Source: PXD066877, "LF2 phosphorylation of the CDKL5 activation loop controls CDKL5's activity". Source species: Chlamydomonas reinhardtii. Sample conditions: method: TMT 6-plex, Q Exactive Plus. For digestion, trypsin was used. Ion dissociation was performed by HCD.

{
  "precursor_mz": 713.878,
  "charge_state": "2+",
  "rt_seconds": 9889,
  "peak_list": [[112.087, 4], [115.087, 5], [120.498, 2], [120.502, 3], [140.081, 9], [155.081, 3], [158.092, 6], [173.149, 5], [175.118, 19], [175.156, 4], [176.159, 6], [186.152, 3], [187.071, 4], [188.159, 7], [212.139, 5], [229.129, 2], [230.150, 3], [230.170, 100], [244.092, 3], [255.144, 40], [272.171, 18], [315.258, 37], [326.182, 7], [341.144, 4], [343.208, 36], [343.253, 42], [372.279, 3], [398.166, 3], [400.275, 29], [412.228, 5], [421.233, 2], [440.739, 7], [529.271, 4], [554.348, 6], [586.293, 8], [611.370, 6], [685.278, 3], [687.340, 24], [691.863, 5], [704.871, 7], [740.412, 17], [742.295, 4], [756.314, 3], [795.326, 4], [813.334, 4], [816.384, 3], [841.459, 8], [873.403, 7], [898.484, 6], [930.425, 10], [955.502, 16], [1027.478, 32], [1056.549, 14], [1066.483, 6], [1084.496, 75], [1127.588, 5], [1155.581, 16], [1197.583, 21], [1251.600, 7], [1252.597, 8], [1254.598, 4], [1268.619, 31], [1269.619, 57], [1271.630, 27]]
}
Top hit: [TMT6plex]-LGPGGETGGEAPR
P(correct): 0.99
PTMs: a TMT 6/10/11-plex tag on the N-terminus
Formula: C57[13C]4H100N17[15N]O21
Cleavages seen: 12 of 12
Protein's organism: Chlamydomonas reinhardtii
Measured neutral mass: 1425.741 Da
Residues whose order the peaks leave open: none
Labelled peaks: 112.087 immonium R-NH3, 155.081 internal GP, 158.092 y1-NH3, 175.118 y1, 187.071 internal GE, 230.170 whole tag, 244.092 internal GGE, 255.144 y2-NH3, 272.171 y2, 315.258 a1, 326.182 y3-NH3, 341.144 internal PGGE, 343.208 y3, 343.253 b1, 372.279 a2, 400.275 b2, 529.271 y5, 554.348 b4, 586.293 y6, 611.370 b5, 687.340 y7, 704.871 p-H2O++, 740.412 b6, 816.384 y8, 841.459 b7, 873.403 y9, 898.484 b8, 930.425 y10, 955.502 b9, 1027.478 y11, 1066.483 y12-H2O, 1084.496 y12, 1127.588 a11, 1155.581 b11